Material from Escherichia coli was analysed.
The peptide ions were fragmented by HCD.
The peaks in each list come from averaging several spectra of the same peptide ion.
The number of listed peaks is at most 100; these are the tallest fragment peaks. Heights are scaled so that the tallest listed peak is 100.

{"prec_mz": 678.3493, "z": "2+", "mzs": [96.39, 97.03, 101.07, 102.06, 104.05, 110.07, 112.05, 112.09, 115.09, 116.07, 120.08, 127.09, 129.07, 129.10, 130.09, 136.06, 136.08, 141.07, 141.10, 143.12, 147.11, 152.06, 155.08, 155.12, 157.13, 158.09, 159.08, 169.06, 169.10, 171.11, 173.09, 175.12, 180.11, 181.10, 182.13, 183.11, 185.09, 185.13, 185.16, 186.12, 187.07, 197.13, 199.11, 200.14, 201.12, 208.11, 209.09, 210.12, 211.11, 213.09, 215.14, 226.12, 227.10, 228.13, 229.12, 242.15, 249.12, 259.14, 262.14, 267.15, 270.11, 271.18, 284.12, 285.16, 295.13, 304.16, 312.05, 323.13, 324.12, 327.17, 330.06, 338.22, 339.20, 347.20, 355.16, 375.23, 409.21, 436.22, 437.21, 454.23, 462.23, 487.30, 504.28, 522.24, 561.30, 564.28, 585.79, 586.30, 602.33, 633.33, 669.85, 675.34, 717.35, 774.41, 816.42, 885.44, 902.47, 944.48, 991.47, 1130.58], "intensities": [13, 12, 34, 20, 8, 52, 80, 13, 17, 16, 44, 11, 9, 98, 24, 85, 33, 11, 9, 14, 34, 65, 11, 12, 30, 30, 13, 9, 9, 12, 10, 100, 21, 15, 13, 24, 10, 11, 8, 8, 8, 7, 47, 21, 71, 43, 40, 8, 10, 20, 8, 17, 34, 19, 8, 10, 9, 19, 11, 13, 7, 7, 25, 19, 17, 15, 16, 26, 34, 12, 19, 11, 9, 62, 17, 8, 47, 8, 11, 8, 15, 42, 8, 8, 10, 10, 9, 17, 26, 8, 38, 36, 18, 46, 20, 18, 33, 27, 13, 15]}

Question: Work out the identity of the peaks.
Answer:
- 175.12: y1 +R
- 347.20: y3 +AT
- 462.23: y4 +D
- 561.30: y5 +V
- 675.34: y6 +N
- 774.41: y7 +V
- 902.47: y8 +Q
- 1130.58: y10 +DI
- 226.12: b2 +QP
- 454.23: b4 +DI
- 158.09: y1-17
- 259.14: y2-17
- 885.44: y8-17
- 208.11: b2-18
- 209.09: b2-17
- 323.13: b3-18
- 324.12: b3-17
- 436.22: b4-18
- 437.21: b4-17
- 564.28: b5-18
- 101.07: a1
- 112.09: imm. R-17

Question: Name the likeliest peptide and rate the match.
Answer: QPDIQVNVDATR
Certainty: near certain, 99%

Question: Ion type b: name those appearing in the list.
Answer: b2 and b4.

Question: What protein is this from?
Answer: Inner membrane transport permease YhhJ (yhhJ, P0AGH1), residues 114 to 125.